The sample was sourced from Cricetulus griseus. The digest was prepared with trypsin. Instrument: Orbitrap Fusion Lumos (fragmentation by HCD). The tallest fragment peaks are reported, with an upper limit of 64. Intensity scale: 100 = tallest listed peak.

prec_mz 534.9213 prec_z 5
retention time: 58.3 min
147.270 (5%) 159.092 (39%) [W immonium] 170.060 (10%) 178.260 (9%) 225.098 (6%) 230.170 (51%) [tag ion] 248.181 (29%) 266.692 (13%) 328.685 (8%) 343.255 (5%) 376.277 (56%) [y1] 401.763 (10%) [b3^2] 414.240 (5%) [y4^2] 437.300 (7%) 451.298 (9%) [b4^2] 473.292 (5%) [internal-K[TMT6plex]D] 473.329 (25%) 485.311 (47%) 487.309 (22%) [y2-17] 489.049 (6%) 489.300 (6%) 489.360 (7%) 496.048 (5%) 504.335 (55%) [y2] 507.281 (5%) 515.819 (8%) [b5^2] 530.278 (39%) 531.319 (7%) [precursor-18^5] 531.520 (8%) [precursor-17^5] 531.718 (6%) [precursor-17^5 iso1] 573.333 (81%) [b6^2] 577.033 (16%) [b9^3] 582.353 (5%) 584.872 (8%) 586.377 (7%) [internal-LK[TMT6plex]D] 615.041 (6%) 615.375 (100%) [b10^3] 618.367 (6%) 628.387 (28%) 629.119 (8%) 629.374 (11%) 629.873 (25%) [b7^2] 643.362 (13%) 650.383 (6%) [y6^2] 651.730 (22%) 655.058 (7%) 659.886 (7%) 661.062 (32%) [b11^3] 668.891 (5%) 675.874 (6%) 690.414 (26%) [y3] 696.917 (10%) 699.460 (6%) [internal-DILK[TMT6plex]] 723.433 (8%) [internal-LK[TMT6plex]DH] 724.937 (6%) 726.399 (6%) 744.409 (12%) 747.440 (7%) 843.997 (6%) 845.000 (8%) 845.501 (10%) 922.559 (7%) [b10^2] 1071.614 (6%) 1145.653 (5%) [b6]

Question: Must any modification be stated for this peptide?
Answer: Yes, as follows: a TMT 6/10/11-plex tag on the N-terminus, a TMT 6/10/11-plex tag on K1, a TMT 6/10/11-plex tag on K9 and a TMT 6/10/11-plex tag on K14.

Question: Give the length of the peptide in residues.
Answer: It contains 14 residues.

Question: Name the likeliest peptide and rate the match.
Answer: [TMT6plex]-K[TMT6plex]QSVEDILK[TMT6plex]DHWQK[TMT6plex] 99%

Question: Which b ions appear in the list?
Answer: b3, b4, b5, b6, b7, b9, b10 and b11.